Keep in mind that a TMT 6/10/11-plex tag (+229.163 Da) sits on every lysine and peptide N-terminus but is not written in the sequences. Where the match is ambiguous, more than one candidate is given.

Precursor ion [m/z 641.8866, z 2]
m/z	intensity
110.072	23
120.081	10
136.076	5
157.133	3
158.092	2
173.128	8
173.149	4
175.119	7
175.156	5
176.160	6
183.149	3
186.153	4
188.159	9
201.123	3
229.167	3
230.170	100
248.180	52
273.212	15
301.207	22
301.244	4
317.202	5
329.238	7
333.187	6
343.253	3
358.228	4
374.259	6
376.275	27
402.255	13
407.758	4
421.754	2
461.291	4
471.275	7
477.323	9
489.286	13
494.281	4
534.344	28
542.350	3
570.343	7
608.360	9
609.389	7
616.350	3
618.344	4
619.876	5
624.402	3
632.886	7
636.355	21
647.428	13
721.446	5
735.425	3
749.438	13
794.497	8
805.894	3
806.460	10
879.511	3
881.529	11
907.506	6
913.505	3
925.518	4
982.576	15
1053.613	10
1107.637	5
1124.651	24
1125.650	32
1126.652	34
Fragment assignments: 376.275 is y1 +K | 477.323 is y2 +T | 534.344 is y3 +G | 647.428 is y4 +L | 794.497 is y5 +F | 881.529 is y6 +S | 982.576 is y7 +T | 301.207 is b1 +A | 402.255 is b2 +T | 489.286 is b3 +S | 636.355 is b4 +F | 749.438 is b5 +L | 806.460 is b6 +G | 907.506 is b7 +T | 471.275 is b3-H2O | 618.344 is b4-H2O | 273.212 is a1 | 374.259 is a2 | 461.291 is a3 | 608.360 is a4 | 721.446 is a5 | 879.511 is a7 | 632.886 is precursor-H2O^2 | 120.081 is F immonium | 230.170 is whole tag
Interpretation: ATSFLGTK 99%
Modified residues: only the fixed ones
Molecular formula: C53[13C]8H101N11[15N]2O16
Theoretical neutral mass: 1281.7698 Da
Matched intensity: 54%
Cleavages seen: 7 of 7
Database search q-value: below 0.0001
Residues the ladder does not order: none

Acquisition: The specimen is from Equus caballus. The enzyme used for digestion was trypsin. The instrument used was Q Exactive HF.